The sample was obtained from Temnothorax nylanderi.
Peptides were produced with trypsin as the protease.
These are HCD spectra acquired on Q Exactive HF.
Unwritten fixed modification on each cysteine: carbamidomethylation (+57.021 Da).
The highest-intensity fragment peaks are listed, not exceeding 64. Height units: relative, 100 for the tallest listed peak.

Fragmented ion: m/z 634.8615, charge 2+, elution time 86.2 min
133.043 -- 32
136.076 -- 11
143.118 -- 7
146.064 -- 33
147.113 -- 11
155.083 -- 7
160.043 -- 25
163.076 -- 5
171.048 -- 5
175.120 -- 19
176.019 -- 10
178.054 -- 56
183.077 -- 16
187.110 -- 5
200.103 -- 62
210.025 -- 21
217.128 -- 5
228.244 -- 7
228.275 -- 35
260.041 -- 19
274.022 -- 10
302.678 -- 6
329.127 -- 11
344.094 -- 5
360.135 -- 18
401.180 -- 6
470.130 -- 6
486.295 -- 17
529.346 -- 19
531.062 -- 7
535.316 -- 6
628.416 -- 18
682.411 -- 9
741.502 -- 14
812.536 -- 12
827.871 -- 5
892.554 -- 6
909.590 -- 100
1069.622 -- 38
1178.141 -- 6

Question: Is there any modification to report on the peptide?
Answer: No, none.

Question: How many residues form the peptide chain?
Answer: Length: 12 residues.

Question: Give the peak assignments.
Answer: 133.043 (C(cam) immonium), 175.120 (y1), 183.077 (b2-NH3), 200.103 (b2), 329.127 (internal CPA), 360.135 (b3), 529.346 (y5), 535.316 (y10++), 628.416 (y6), 741.502 (y7), 812.536 (y8), 909.590 (y9), 1069.622 (y10)

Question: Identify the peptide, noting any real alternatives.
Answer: AQCPALVGLALR
Confidence: 0.99
Next best: nothing close